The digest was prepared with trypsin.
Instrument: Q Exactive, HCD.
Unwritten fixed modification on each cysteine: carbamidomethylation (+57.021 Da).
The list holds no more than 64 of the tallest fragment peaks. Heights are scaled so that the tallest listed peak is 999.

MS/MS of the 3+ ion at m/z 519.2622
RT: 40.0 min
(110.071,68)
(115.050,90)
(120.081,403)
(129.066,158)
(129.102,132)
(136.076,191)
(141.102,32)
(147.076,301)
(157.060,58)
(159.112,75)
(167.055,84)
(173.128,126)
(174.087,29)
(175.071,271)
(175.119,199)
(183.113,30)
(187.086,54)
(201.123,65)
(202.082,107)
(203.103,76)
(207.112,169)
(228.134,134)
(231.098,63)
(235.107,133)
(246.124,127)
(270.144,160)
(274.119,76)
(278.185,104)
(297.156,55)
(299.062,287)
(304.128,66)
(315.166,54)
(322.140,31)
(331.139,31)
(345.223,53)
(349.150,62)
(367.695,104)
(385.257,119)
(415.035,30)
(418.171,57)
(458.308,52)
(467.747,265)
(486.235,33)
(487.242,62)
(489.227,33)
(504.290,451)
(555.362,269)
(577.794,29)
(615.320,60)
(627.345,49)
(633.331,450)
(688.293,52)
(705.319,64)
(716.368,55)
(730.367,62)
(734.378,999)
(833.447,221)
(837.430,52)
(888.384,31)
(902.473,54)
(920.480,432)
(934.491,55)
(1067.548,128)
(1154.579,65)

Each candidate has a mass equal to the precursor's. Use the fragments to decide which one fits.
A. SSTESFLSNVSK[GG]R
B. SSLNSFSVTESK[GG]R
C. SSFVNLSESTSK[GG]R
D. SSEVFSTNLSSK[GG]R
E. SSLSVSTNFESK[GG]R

Chosen: B (SSLNSFSVTESK[GG]R).

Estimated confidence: 99%
Assignments: 120.081 -> Imm-F, 147.076 -> a(2), 157.060 -> b(2)-H2O, 173.128 -> int SL-CO, 174.087 -> int NS-CO, 175.071 -> b(2), 175.119 -> y(1), 183.113 -> int SL-H2O, 201.123 -> int SL, 202.082 -> int NS, 203.103 -> int TE-CO, 207.112 -> int SF-CO, 228.134 -> int LN, 231.098 -> int TE, 235.107 -> int SF, 270.144 -> b(3)-H2O, 297.156 -> int SLN-H2O, 304.128 -> int SFS-H2O, 315.166 -> int SLN, 322.140 -> int SFS, 331.139 -> int NSF-H2O, 349.150 -> int NSF, 367.695 -> y(5)++, 489.227 -> b(5), 504.290 -> y(3), 577.794 -> y(9)++, 615.320 -> y(4)-H2O, 633.331 -> y(4), 705.319 -> b(7)-H2O, 716.368 -> y(5)-H2O, 734.378 -> y(5), 833.447 -> y(6), 902.473 -> y(7)-H2O, 920.480 -> y(7), 1067.548 -> y(8), 1154.579 -> y(9)